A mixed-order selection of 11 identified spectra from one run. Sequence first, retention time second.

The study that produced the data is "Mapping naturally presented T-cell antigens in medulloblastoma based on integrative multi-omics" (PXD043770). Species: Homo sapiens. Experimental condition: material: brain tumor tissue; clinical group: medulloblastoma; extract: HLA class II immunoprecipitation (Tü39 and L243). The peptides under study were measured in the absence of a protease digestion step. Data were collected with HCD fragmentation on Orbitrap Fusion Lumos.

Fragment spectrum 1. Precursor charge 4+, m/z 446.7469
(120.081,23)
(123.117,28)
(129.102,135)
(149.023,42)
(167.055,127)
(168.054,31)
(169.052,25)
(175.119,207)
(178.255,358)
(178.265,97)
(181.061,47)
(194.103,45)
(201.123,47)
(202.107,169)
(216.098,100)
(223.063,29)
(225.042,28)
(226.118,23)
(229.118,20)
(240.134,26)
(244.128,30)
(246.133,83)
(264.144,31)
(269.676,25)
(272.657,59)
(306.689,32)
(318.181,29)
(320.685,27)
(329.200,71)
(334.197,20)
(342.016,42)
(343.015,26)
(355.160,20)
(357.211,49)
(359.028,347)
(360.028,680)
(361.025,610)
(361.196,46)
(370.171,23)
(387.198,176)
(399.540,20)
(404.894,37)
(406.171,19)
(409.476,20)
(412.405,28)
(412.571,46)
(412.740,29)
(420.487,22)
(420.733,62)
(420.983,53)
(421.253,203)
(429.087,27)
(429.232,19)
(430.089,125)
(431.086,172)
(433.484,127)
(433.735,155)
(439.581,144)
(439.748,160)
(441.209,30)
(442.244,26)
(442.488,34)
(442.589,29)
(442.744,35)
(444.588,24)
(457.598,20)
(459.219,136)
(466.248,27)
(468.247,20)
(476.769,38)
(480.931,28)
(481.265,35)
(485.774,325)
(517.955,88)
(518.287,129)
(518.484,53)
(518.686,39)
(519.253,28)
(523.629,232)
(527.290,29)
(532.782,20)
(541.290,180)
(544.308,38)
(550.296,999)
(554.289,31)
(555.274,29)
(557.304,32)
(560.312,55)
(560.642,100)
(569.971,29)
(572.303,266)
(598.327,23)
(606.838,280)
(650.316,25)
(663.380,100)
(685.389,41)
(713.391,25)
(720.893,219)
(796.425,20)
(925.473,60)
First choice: SQKDILEEKRAVPDR
Conf.: 0.99
Labelled peaks:
y1 175.119
y3²⁺ 194.103
internal DI-CO 201.123
b2 216.098
internal DI 229.118
internal KD 244.128
internal KDI 357.211
y3-NH3 370.171
y3 387.198
y10³⁺ 404.894
y7-NH3²⁺ 412.740
y7²⁺ 421.253
b4-H2O 441.209
precursor-H2O⁴⁺ 442.244
precursor-NH3⁴⁺ 442.488
y11³⁺ 442.589
b4 459.219
y8-H2O²⁺ 476.769
y12³⁺ 480.931
y12³⁺ isotope 481.265
y8²⁺ 485.774
y13³⁺ 523.629
y9-H2O²⁺ 541.290
a5 544.308
y9²⁺ 550.296
b5-H2O 554.289
b5-NH3 555.274
y5 557.304
b5 572.303
y10-NH3²⁺ 598.327
y10²⁺ 606.838
y11²⁺ 663.380
b6 685.389
y12²⁺ 720.893
b7-H2O 796.425
tR = 28.5 min

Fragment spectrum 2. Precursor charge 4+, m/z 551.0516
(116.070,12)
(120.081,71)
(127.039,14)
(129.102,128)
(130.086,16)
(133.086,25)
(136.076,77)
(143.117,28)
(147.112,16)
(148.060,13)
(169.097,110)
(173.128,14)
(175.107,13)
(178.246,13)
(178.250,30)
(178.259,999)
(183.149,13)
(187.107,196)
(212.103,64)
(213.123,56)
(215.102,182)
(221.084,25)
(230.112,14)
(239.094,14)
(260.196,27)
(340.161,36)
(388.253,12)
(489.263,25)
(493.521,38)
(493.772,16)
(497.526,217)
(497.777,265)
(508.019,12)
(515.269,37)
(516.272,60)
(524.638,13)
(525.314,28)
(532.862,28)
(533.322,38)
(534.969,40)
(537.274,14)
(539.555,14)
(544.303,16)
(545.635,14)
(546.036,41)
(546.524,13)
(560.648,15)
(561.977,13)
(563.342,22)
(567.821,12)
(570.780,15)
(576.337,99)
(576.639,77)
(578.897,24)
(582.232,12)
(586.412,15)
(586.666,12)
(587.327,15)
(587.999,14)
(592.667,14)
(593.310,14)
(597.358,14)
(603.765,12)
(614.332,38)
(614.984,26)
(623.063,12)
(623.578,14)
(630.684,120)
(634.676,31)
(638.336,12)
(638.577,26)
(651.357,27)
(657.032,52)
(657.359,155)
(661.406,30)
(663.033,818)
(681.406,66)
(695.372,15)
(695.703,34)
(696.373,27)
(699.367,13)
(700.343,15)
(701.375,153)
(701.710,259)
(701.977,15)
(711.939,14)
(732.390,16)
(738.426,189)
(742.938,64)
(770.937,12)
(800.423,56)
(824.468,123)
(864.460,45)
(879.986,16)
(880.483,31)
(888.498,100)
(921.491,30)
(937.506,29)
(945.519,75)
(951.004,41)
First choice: VDPNQYYKIRSQAIHQLK
Conf.: 0.99
Labelled peaks:
y1-H2O 129.102
y1-NH3 130.086
imm(Y) 136.076
y1 147.112
a2 187.107
b2 215.102
y2 260.196
internal PNQ 340.161
y3 388.253
y16⁴⁺ 497.526
y16⁴⁺ isotope 497.777
y4 525.314
y14³⁺ 592.667
y10²⁺ 597.358
y15³⁺ 630.684
y11²⁺ 661.406
y16³⁺ 663.033
y17³⁺ 701.375
y17³⁺ isotope 701.710
y12²⁺ 742.938
y13²⁺ 824.468
y14-NH3²⁺ 879.986
y14-NH3²⁺ isotope 880.483
y14²⁺ 888.498
y15²⁺ 945.519
tR = 45.0 min

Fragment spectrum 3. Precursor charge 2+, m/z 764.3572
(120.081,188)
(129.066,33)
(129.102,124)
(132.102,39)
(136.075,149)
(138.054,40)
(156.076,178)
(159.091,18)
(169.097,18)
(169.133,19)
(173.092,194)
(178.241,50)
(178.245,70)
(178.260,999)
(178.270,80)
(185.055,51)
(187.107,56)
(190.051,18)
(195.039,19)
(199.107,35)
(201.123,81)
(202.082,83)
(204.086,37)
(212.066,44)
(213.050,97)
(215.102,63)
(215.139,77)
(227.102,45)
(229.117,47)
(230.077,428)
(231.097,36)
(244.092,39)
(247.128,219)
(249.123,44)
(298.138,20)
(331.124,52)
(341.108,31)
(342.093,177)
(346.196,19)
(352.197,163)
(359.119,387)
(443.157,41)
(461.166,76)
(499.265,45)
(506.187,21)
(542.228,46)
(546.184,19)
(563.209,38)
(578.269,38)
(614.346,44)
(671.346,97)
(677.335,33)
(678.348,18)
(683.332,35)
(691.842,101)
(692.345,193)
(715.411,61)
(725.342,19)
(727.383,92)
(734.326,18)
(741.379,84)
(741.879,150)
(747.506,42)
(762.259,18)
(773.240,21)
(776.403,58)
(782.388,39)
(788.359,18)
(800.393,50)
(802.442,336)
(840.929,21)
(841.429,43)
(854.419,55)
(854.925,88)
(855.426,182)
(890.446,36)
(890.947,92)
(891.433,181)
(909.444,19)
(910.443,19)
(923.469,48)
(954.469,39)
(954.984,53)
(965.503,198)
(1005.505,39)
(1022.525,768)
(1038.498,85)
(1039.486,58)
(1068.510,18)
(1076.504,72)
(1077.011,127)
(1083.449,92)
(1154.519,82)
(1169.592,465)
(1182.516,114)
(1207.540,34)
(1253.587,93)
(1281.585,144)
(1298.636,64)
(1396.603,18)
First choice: DNEFGYSNRVVDL
Conf.: 0.99
Labelled peaks:
imm(F) 120.081
y1 132.102
imm(Y) 136.075
internal VD-CO 187.107
a2 202.082
b2-H2O 212.066
b2-NH3 213.050
internal VD 215.102
y2-H2O 229.117
b2 230.077
internal NE 244.092
y2 247.128
a3 331.124
b3-H2O 341.108
b3-NH3 342.093
y3 346.196
b3 359.119
b4 506.187
b9²⁺ 542.228
b5-NH3 546.184
b5 563.209
y6 715.411
y7 802.442
y8 965.503
y9-NH3 1005.505
y9 1022.525
b9 1083.449
a10 1154.519
y10 1169.592
b10 1182.516
a11 1253.587
b11 1281.585
y11 1298.636
b12 1396.603
tR = 63.3 min

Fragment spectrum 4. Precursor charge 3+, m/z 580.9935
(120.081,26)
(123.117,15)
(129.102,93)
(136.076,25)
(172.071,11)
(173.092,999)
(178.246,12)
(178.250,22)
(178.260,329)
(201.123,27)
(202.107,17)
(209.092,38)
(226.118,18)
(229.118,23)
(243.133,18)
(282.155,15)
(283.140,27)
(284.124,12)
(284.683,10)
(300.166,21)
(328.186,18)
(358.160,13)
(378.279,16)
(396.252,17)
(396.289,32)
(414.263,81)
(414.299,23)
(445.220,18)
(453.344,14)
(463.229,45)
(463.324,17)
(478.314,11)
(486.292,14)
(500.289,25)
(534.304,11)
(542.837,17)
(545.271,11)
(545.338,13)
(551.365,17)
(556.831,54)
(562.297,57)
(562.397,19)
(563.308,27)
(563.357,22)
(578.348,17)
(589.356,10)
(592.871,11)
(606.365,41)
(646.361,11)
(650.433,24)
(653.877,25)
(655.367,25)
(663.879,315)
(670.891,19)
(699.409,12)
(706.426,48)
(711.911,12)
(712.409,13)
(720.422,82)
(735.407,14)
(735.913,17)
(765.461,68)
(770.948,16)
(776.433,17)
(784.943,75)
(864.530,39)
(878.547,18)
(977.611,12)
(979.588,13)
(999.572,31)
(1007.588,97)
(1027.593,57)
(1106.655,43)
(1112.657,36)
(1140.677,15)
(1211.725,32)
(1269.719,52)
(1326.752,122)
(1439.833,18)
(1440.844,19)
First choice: GNKYVPRAILVDLEPG
Conf.: 0.99
Labelled peaks:
imm(Y) 136.076
b2 172.071
y2 173.092
internal DL-CO 201.123
internal DL 229.118
internal LE 243.133
b3-H2O 282.155
b3-NH3 283.140
y3-H2O 284.124
b3 300.166
internal LVD 328.186
internal DLE 358.160
b4-H2O 445.220
b4 463.229
b9²⁺ 500.289
a5 534.304
b5-NH3 545.271
internal PRAIL 551.365
b10²⁺ 556.831
b5 562.297
b11²⁺ 606.365
internal PRAILV 650.433
b12-NH3²⁺ 655.367
b12²⁺ 663.879
b13-NH3²⁺ 711.911
b13-NH3²⁺ isotope 712.409
b13²⁺ 720.422
b14-NH3²⁺ 776.433
b14²⁺ 784.943
b9 999.572
b10 1112.657
b11 1211.725
b12 1326.752
b13 1439.833
b13 isotope 1440.844
tR = 61.5 min

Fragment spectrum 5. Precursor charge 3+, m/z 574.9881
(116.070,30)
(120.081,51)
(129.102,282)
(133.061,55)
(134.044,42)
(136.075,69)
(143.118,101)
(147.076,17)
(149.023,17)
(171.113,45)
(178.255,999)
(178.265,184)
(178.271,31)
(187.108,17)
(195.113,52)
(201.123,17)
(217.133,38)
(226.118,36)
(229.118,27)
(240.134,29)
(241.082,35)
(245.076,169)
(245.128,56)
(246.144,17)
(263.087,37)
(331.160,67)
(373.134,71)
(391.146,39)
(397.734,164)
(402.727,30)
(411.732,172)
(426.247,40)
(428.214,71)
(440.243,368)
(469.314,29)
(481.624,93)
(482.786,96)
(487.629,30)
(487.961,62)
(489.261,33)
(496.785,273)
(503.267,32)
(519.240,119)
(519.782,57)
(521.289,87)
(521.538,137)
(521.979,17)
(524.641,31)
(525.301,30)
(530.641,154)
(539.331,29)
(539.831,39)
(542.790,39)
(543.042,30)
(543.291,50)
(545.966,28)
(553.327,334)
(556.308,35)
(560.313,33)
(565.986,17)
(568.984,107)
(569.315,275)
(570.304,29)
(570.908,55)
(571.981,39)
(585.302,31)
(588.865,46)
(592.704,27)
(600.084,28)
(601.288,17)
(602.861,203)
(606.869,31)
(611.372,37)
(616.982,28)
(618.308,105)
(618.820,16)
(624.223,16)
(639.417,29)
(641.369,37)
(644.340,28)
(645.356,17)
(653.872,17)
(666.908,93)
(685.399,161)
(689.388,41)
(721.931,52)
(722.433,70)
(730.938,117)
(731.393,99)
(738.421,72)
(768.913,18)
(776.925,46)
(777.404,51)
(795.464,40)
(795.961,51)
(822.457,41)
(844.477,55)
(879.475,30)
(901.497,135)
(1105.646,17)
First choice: GIVRTGTHGLLVKQED
Conf.: 0.99
Labelled peaks:
y1 134.044
a2 143.118
b2 171.113
y2-H2O 245.076
y2 263.087
y3-H2O 373.134
y3 391.146
b8-H2O²⁺ 402.727
b8²⁺ 411.732
b9²⁺ 440.243
internal LVKQ 469.314
b10²⁺ 496.785
y4 519.240
y9²⁺ 519.782
b11²⁺ 553.327
precursor-H2O³⁺ 568.984
precursor-NH3³⁺ 569.315
y10²⁺ 570.304
b12²⁺ 602.861
y5 618.308
b13²⁺ 666.908
b7 685.399
b14-H2O²⁺ 721.931
b14-H2O²⁺ isotope 722.433
b14²⁺ 730.938
y6 731.393
y14²⁺ 776.925
b15²⁺ 795.464
b15²⁺ isotope 795.961
b8 822.457
y7 844.477
b9 879.475
y8 901.497
b11 1105.646
tR = 35.2 min

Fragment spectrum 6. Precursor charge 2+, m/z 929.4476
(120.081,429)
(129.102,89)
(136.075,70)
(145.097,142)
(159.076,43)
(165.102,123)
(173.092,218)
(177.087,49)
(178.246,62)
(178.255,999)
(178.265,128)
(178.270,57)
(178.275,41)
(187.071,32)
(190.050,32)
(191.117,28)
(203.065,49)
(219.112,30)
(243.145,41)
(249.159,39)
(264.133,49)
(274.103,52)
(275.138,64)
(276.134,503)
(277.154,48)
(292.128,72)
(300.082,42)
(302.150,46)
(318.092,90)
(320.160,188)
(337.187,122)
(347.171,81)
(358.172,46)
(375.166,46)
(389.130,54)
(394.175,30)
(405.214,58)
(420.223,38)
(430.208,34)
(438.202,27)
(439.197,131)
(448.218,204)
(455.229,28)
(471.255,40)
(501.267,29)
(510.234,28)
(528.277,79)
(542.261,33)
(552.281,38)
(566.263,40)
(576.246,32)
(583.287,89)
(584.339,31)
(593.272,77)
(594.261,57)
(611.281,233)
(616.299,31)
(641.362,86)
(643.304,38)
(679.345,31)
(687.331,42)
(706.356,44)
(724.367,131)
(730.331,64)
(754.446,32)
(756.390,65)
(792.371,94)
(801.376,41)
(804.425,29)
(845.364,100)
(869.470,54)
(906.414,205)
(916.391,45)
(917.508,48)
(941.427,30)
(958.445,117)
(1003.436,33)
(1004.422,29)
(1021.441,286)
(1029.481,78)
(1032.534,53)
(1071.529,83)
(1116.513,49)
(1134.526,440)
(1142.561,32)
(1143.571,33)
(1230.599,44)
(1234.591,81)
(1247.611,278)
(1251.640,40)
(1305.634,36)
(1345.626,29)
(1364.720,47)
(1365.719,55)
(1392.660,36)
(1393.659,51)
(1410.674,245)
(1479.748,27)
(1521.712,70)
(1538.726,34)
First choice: TAFQYIIDNKGIDSDAS
Conf.: 0.99
Labelled peaks:
imm(F) 120.081
imm(Y) 136.075
a2 145.097
y2-H2O 159.076
b2 173.092
y2 177.087
internal DA 187.071
internal AF-CO 191.117
internal DS 203.065
internal AF 219.112
internal NK 243.145
internal YI-CO 249.159
internal QY-CO 264.133
y3-H2O 274.103
internal FQ 276.134
internal YI 277.154
internal QY 292.128
internal DSD-H2O 300.082
b3-H2O 302.150
internal DSD 318.092
b3 320.160
internal AFQ 347.171
internal DNK 358.172
internal DSDA 389.130
internal QYI 405.214
a4 420.223
b4-H2O 430.208
internal FQY 439.197
b4 448.218
internal IDNK 471.255
internal AFQY 510.234
internal FQYI 552.281
a5 583.287
b5-H2O 593.272
b5 611.281
b6-H2O 706.356
b6 724.367
y8 792.371
y9 906.414
y10-H2O 1003.436
y10-NH3 1004.422
y10 1021.441
y11-H2O 1116.513
y11 1134.526
y12 1247.611
b11 1251.640
b12 1364.720
b12 isotope 1365.719
y13-H2O 1392.660
y13-H2O isotope 1393.659
y13 1410.674
b13 1479.748
y14-NH3 1521.712
y14 1538.726
tR = 63.6 min

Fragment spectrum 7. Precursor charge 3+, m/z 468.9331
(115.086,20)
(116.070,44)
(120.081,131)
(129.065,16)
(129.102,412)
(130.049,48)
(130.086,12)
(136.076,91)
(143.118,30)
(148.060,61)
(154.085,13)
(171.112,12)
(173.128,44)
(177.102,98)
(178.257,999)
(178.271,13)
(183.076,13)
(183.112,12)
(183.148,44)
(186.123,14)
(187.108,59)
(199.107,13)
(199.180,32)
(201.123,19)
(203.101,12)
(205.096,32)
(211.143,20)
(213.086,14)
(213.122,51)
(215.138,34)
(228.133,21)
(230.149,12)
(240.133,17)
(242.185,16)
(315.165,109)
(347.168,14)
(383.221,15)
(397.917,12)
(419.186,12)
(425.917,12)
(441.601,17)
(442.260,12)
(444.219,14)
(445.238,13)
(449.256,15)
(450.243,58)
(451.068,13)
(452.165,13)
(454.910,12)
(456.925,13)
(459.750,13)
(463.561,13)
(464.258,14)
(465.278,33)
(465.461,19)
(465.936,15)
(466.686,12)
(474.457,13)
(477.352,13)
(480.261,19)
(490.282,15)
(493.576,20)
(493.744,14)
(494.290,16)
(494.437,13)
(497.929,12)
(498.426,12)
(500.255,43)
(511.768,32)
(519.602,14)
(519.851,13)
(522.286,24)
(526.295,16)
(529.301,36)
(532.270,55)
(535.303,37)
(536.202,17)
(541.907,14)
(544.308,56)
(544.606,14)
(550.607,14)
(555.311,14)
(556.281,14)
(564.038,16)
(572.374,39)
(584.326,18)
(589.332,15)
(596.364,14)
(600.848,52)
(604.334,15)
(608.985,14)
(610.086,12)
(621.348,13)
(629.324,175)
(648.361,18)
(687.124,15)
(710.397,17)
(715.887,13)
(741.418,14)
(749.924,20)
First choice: GFIKTTKPLDRE
Conf.: 0.99
Labelled peaks:
imm(F) 120.081
y1-H2O 130.049
y1 148.060
a2 177.102
b2 205.096
y5²⁺ 315.165
y3 419.186
y8²⁺ 480.261
y4 532.270
y9-H2O²⁺ 535.303
y9²⁺ 544.308
y10²⁺ 600.848
y5 629.324
tR = 31.1 min

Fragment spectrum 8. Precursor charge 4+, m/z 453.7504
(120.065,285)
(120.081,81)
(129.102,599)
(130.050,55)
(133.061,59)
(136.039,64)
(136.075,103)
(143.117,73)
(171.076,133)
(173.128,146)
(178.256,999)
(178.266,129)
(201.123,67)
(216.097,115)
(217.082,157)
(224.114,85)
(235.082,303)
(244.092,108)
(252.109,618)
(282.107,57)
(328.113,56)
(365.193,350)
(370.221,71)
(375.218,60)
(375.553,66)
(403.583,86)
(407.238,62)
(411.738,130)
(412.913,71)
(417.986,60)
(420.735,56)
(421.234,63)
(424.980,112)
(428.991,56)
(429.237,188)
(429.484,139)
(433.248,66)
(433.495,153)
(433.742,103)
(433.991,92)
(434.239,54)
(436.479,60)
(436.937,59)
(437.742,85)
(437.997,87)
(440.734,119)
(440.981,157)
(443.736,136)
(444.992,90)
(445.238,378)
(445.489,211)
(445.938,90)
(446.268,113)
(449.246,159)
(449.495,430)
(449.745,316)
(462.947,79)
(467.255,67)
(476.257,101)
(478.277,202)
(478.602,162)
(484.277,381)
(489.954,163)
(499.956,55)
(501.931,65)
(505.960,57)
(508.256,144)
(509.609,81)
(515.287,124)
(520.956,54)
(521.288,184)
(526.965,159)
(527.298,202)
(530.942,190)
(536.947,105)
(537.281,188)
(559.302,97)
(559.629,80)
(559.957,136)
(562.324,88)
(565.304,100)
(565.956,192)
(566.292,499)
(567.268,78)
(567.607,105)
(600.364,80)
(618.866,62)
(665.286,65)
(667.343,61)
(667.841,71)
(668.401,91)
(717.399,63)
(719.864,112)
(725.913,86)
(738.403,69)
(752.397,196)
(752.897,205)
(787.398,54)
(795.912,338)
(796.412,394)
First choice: NHLLKNM(+15.99)KKIVDQNT
Conf.: 0.99
Labelled peaks:
y1 120.065
y2-H2O 216.097
y2-NH3 217.082
a2 224.114
b2-NH3 235.082
b2 252.109
b3 365.193
b9³⁺ 375.218
b9³⁺ isotope 375.553
b10³⁺ 412.913
b11³⁺ 445.938
b11³⁺ isotope 446.268
precursor-H2O⁴⁺ 449.246
precursor-NH3⁴⁺ 449.495
precursor-NH3⁴⁺ isotope 449.745
b4 478.277
b12³⁺ 484.277
b13³⁺ 526.965
b13³⁺ isotope 527.298
b9²⁺ 562.324
b10²⁺ 618.866
b11²⁺ 668.401
b12-NH3²⁺ 717.399
b12²⁺ 725.913
tR = 23.5 min

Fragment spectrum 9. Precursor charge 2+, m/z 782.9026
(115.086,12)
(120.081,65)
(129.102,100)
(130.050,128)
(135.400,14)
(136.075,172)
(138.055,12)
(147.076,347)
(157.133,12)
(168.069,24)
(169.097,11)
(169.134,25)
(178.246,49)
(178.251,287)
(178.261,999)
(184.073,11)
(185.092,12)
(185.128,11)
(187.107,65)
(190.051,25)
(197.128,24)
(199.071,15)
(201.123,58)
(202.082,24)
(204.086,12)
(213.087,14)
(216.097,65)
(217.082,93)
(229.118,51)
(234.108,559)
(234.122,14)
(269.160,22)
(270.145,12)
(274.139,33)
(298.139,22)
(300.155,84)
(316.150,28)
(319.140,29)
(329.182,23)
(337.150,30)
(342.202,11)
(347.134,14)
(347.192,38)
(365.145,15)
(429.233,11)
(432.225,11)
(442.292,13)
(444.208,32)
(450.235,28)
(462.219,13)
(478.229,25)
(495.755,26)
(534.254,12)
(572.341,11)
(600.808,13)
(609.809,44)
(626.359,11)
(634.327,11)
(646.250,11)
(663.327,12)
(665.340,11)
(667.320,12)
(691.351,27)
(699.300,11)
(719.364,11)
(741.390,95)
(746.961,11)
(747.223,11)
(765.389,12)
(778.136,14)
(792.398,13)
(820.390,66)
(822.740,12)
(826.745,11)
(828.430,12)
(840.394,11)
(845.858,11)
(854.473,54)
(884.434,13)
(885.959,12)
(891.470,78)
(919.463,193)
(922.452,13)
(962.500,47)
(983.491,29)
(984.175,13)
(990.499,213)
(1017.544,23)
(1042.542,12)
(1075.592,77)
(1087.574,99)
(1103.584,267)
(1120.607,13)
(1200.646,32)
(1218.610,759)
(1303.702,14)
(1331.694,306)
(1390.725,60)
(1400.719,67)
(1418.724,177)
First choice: GGSYLGREVALDLSQ
Conf.: 0.98
Labelled peaks:
y1-NH3 130.050
imm(Y) 136.075
y1 147.076
internal AL-CO 157.133
b3-H2O 184.073
internal AL 185.128
internal LS 201.123
b3 202.082
y2-H2O 216.097
y2-NH3 217.082
internal EV 229.118
y2 234.108
internal DLS-H2O 298.139
internal EVA 300.155
internal DLS 316.150
y3-H2O 329.182
a4 337.150
internal LDL 342.202
b4-H2O 347.134
y3 347.192
b4 365.145
internal LDLS 429.233
y4-H2O 444.208
a5 450.235
y4 462.219
b5 478.229
b10²⁺ 495.755
b12-H2O²⁺ 600.808
b12²⁺ 609.809
b7 691.351
a8 792.398
b8 820.390
a9 891.470
b9 919.463
a10 962.500
b10 990.499
a11 1075.592
y10 1087.574
b11 1103.584
y11 1200.646
b12 1218.610
a13 1303.702
b13 1331.694
a14 1390.725
b14-H2O 1400.719
b14 1418.724
tR = 60.5 min

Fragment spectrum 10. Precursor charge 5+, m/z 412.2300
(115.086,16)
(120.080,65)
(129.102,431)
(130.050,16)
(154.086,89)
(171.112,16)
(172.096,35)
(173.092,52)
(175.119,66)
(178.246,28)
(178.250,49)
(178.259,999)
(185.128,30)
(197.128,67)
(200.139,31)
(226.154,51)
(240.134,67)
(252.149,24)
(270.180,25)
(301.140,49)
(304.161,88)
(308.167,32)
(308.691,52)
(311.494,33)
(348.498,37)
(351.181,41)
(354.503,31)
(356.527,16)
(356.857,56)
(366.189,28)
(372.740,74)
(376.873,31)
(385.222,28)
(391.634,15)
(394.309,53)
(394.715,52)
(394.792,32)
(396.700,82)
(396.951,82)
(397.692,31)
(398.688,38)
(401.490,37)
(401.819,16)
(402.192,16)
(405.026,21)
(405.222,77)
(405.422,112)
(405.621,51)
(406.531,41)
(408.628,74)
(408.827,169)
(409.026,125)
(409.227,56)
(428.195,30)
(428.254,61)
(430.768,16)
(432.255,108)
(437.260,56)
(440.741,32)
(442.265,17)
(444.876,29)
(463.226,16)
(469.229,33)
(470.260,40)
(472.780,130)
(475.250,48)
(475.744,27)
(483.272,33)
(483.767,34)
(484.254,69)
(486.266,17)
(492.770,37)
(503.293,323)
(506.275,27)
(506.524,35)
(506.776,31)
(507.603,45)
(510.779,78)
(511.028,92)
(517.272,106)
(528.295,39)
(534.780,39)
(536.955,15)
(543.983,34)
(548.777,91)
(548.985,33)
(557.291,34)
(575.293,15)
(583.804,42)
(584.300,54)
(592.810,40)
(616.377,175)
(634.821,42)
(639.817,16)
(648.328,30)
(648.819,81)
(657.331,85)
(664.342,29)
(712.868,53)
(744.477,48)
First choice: QERKRAQSEAEKLAKER
Conf.: 0.99
Labelled peaks:
y1 175.119
y4²⁺ 252.149
y2 304.161
y5²⁺ 308.691
y6²⁺ 372.740
b6²⁺ 385.222
precursor-H2O⁵⁺ 408.628
precursor-NH3⁵⁺ 408.827
precursor-NH3⁵⁺ isotope 409.026
precursor-NH3⁵⁺ 2nd isotope 409.227
y7-H2O²⁺ 428.254
y3 432.255
y7²⁺ 437.260
b7-NH3²⁺ 440.741
internal AEKL 442.265
y8²⁺ 472.780
b8-H2O²⁺ 483.767
b8-NH3²⁺ 484.254
y4-NH3 486.266
b8²⁺ 492.770
y4 503.293
y9-H2O²⁺ 528.295
b9-NH3²⁺ 548.777
b9²⁺ 557.291
b10-H2O²⁺ 583.804
b10-NH3²⁺ 584.300
b10²⁺ 592.810
y5 616.377
b11-H2O²⁺ 648.328
b11-NH3²⁺ 648.819
b11²⁺ 657.331
b12-NH3²⁺ 712.868
y6 744.477
tR = 21.2 min

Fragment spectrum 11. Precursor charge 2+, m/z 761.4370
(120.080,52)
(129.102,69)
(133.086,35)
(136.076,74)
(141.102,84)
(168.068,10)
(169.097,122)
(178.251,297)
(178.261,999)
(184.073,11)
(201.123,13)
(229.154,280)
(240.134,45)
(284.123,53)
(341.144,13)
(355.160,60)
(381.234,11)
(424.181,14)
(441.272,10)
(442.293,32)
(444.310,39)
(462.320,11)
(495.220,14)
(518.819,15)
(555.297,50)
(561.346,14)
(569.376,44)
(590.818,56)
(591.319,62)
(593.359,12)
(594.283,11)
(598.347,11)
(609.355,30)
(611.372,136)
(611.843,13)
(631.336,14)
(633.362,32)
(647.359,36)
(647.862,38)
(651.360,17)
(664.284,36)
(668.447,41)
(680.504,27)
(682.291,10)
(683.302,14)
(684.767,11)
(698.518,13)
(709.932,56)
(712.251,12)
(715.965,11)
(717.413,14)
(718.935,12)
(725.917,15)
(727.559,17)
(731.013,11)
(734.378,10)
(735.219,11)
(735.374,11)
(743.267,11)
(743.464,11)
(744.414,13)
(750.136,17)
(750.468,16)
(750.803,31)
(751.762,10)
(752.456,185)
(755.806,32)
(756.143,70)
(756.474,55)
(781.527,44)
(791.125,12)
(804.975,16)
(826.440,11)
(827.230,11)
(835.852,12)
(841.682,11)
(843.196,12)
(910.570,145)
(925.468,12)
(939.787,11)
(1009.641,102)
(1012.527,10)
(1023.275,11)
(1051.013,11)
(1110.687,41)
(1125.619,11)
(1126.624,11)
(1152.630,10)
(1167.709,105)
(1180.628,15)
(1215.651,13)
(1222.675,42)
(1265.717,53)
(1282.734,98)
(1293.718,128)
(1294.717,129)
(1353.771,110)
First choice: APADGTVELVRALPL
Conf.: 0.99
Labelled peaks:
a2 141.102
b2 169.097
y2 229.154
b3 240.134
internal PAD 284.123
internal PADG 341.144
b4 355.160
internal VELV 441.272
b6-H2O 495.220
b11²⁺ 555.297
y5 569.376
b12²⁺ 590.818
b12²⁺ isotope 591.319
b7-H2O 594.283
y12-NH3²⁺ 633.362
b13²⁺ 647.359
b13²⁺ isotope 647.862
y6 668.447
y14²⁺ 725.917
y7 781.527
y8 910.570
y9 1009.641
y10 1110.687
a12 1152.630
y11 1167.709
b12 1180.628
y12-NH3 1265.717
y12 1282.734
b13 1293.718
b13 isotope 1294.717
y13 1353.771
tR = 76.7 min